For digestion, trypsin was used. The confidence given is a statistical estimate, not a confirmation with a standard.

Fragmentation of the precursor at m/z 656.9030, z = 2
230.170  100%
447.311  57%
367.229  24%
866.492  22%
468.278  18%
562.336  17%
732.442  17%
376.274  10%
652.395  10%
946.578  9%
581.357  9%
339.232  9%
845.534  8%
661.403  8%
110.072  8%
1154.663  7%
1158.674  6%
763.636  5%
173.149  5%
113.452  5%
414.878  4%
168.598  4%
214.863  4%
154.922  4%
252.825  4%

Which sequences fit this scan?
(tmt)-HTLAVDAK(tmt)
Est. probability: 0.99

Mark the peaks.
- 230.170: cleaved tag
- 447.311: y2
- 367.229: b1
- 866.492: b6
- 468.278: b2
- 562.336: y3
- 732.442: y5
- 376.274: y1
- 652.395: b4
- 946.578: y7
- 581.357: b3
- 339.232: a1
- 845.534: y6
- 661.403: y4
- 110.072: H immonium